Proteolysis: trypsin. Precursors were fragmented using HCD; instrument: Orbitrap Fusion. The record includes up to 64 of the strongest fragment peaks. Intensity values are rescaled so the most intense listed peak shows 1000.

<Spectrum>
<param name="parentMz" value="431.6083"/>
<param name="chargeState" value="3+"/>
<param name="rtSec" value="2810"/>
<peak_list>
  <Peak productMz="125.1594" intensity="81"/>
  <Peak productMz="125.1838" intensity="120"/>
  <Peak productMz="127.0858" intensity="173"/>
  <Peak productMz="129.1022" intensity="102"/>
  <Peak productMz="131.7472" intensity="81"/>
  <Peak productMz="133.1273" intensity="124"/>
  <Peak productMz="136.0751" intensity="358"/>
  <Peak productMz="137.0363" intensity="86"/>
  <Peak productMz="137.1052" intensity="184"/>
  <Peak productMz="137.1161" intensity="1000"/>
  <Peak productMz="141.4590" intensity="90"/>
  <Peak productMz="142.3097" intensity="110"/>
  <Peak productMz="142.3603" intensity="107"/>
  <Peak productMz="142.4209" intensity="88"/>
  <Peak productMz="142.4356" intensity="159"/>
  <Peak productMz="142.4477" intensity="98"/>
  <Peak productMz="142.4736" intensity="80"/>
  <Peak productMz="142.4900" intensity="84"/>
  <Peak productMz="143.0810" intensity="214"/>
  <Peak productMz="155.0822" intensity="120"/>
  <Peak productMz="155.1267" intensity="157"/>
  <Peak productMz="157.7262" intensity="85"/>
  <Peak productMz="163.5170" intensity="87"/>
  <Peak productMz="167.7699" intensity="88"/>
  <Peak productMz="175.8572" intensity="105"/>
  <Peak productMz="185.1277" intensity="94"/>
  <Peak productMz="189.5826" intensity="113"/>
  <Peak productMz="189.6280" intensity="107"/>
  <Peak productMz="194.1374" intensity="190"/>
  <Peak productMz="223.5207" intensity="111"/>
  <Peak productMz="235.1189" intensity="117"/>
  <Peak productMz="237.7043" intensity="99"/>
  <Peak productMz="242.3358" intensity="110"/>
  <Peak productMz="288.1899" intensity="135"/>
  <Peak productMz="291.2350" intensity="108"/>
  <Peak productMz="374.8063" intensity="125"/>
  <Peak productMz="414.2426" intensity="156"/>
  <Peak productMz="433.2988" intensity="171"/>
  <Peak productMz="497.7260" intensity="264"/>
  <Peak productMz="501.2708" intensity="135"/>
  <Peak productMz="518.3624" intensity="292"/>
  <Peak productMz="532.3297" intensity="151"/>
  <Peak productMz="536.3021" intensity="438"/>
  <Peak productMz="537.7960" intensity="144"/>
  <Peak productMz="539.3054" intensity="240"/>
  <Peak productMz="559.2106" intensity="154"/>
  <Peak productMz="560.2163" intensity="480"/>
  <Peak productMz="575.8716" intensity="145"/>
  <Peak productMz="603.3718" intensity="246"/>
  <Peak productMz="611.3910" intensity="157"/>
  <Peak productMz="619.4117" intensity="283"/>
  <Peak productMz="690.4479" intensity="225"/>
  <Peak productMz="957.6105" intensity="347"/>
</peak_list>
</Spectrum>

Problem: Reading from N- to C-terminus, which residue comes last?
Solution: Lysine [K].

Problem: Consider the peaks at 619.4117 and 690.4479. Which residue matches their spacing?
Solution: Delta = 71.0362; match: alanine (A) (residue mass 71.0371).

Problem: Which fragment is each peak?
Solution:
137.12 y1-H2O
957.61 y10
518.36 y5
619.41 y6
603.37 b7
690.45 y7
143.08 b2
155.13 y1
611.39 y13++
575.87 y12++
291.24 y2

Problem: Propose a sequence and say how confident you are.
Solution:
1. AAGK[+8.0142]GPLATGGIK[+8.0142]K[+8.0142] (0.99)

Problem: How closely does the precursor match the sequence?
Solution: From the calculated m/z, 431.6085, an error of -0.6 ppm follows.

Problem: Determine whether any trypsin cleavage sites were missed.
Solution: No site was missed.